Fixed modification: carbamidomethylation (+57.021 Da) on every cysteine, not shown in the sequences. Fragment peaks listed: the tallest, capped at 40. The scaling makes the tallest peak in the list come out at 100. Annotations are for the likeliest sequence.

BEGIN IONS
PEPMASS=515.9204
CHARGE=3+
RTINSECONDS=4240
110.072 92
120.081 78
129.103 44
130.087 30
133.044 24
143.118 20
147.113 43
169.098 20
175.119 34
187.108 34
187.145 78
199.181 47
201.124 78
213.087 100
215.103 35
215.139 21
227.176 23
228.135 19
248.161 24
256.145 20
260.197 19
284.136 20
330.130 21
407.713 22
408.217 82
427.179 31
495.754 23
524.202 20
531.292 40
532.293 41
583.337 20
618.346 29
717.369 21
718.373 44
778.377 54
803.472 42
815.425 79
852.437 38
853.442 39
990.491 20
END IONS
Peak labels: 147.11 [y1 +K] | 248.16 [y2 +T] | 618.35 [y5 +LQE] | 778.38 [y6 +C] | 330.13 [b3 +EEA] | 427.18 [b4 +P] | 129.10 [y1-H2O] | 130.09 [y1-NH3] | 524.20 [b5-H2O] | 133.04 [imm. C(cam)]
Peptide call: EEAPDILCLQETK
Posterior probability: 99%
Modifications: only the fixed ones | Monoisotopic mass: 1544.7392 Da | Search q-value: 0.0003 | From protein: DNA repair nuclease/redox regulator APEX1 (APEX1, P27695) | Protein's organism: Homo sapiens | Order taken from the database: E1-A3, D5-L7, L9-E11

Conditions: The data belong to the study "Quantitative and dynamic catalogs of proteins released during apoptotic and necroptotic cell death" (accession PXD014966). The sample under study is from Homo sapiens. Sample details: time: 7 h; method: label-free. The protease here was trypsin. Tandem mass spectra were obtained by HCD.